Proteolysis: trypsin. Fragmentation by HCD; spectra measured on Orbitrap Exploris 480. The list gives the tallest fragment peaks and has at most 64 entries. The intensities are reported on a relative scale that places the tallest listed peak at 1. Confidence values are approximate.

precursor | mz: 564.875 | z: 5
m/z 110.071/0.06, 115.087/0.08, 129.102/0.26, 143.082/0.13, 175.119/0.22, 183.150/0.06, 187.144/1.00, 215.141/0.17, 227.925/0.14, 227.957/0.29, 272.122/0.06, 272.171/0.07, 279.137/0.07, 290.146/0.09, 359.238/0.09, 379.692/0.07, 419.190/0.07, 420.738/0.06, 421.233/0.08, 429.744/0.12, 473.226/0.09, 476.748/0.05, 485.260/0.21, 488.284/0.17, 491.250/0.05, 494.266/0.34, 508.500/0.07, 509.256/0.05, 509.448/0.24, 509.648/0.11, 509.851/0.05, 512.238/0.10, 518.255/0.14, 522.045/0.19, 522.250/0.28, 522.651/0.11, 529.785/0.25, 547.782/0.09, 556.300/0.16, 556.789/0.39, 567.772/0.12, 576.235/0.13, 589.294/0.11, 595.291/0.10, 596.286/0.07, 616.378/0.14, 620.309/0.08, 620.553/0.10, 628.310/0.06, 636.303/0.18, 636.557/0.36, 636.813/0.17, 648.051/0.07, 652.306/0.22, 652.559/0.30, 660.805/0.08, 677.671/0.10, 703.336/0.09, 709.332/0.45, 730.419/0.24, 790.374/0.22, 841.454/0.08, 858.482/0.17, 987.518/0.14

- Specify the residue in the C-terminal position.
  The residue is arginine (R).

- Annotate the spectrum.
  y1 +R 175.119, y2 +D 290.146, y3 +E 419.190, y4 +V 518.255, y5 +A 589.294, y6 +N 703.336, y10^2+ 567.772, y12^2+ +AD 660.805, y13^2+ +P 709.332, y13^3+ 473.226, y23^5+ 522.045, b2 +TL 215.141, b7 790.374, b18^3+ 677.671, a2 187.144, int(HHPI) 485.260, int(PGM[Oxidation]HH) 576.235, immonium H 110.071, y23^5+ 13C 522.250

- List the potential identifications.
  {"TLPGM[Oxidation]HHPIQM[Oxidation]KPADSEKSNAVEDR": "very strong"}